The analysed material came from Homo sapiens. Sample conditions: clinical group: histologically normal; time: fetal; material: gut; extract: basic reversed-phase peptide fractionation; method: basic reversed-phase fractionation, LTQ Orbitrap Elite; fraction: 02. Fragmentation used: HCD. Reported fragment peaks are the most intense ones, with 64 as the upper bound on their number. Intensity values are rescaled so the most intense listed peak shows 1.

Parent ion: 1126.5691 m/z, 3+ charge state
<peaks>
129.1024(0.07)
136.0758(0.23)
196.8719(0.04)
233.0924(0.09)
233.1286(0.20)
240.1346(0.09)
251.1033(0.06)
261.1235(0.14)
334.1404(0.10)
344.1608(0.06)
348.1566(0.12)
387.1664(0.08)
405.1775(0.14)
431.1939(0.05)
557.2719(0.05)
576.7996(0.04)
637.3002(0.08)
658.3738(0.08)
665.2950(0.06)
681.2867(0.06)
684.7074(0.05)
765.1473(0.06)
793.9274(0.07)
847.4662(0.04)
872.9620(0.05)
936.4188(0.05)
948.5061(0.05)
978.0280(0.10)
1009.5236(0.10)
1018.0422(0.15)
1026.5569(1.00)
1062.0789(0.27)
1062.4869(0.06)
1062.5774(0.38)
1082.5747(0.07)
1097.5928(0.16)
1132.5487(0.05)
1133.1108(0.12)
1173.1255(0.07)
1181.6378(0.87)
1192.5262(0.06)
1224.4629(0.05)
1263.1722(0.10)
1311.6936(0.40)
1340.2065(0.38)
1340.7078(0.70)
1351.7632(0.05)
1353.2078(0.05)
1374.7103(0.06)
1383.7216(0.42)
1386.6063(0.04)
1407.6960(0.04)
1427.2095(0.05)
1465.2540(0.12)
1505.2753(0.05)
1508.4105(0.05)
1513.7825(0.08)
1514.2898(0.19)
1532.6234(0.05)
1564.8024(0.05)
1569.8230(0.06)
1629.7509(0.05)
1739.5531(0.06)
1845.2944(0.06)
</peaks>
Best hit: YSTPYSGPYPAAAPPLSAPNYPTISRPLIC(+57.02)R
Confidence: 99%
Modified residues: carbamidomethylation on C30
Mass error: -1.8 ppm
Source protein: Fibulin-5 (FBLN5, Q9UBX5)
Measured neutral mass: 3376.685 Da
Ions assigned: y5 (658.3738), y13++ (793.9274), y15++ +SA (872.9620), y17++ +PL (978.0280), y18++ +P (1026.5569), y19++ +A (1062.0789), y20++ +A (1097.5928), y21++ +A (1133.1108), y22++ +P (1181.6378), y23++ +Y (1263.1722), y24++ +P (1311.6936), y25++ +G (1340.2065), y26++ +S (1383.7216), y27++ +Y (1465.2540), y28++ +P (1513.7825), y28+++ (1009.5236), b2 +YS (251.1033), y13-NH3 (1569.8230), y18-NH3++ (1018.0422), y22-NH3++ (1173.1255), y26-H2O++ (1374.7103), y28-NH3++ (1505.2753), b2-H2O (233.0924), b3-H2O (334.1404), b4-H2O (431.1939), b6-H2O (681.2867), int PY-CO (233.1286), int PAA (240.1346), int PY (261.1235), int PYS (348.1566), int PYSG (405.1775), int PYSGPY (665.2950), imm(Y) (136.0758), y19++ M+1 (1062.5774), y25++ M+1 (1340.7078), y28++ M+1 (1514.2898)